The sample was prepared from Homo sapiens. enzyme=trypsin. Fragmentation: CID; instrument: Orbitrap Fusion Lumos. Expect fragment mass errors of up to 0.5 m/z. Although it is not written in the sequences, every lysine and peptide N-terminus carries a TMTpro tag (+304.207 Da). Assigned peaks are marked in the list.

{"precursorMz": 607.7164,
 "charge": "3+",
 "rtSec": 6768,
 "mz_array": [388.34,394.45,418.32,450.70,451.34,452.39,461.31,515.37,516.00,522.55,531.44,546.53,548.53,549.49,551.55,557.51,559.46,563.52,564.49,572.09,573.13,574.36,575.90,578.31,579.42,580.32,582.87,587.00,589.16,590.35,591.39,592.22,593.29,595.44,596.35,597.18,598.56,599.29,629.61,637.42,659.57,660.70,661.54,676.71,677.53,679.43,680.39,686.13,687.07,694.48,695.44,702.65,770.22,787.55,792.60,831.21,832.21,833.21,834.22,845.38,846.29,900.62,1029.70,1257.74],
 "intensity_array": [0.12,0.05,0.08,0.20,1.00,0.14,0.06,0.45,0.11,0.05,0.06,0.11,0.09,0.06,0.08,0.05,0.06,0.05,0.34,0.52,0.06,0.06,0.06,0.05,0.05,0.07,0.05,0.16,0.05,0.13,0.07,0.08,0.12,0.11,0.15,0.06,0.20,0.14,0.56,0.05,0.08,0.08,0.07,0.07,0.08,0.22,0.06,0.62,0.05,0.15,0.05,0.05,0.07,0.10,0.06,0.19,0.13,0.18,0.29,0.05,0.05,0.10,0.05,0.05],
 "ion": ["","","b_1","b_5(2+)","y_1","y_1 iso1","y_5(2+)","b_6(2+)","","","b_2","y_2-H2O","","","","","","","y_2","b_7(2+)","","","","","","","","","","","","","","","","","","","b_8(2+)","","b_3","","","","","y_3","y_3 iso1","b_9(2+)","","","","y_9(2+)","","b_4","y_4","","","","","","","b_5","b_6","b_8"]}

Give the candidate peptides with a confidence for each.
ILQQIELDLK
How sure: 0.99
Not ruled out: none found

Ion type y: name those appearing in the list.
y1, y2, y3, y4, y5 and y9.

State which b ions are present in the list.
b1, b2, b3, b4, b5, b6, b7, b8 and b9.

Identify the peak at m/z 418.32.
The peak at m/z 418.32 belongs to b_1, i.e. the first residue (I), charge 1+.

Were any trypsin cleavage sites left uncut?
Missed sites: 0.